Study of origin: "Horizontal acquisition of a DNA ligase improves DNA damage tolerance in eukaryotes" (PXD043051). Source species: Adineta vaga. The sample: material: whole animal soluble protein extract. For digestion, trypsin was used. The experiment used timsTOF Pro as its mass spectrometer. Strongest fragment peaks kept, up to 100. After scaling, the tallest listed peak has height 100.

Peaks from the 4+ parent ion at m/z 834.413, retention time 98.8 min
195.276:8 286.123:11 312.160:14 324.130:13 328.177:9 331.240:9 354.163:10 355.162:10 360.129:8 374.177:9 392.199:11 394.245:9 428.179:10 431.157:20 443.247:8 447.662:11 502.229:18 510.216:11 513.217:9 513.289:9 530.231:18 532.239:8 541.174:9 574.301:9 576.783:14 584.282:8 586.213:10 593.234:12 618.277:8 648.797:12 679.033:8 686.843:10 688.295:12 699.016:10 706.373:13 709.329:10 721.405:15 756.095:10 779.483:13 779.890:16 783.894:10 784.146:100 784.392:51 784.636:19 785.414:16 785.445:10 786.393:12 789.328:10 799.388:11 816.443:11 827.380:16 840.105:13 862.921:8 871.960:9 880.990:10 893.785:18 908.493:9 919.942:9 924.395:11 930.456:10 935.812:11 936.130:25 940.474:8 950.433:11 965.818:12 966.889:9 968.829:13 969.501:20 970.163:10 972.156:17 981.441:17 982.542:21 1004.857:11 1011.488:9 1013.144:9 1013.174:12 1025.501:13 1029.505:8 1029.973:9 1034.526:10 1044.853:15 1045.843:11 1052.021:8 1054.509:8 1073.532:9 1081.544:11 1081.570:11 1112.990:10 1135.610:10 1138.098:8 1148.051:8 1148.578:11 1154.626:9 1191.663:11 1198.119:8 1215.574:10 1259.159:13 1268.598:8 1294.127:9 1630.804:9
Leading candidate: SDPMVQC(+57.02)IIEESGEHIVAGAGELHLEIC(+57.02)LK
How sure: low, 60%
Observed mass: 3333.623 Da
Fragment matches: 431.157 b_4, 513.289 y_8^2, 530.231 b_5, 783.894 y_28^4, 871.960 y_16-NH3^2, 935.812 y_25^3, 968.829 y_26^3, 1044.853 y_28^3, 1081.544 y_20^2, 1154.626 y_9, 1259.159 y_23^2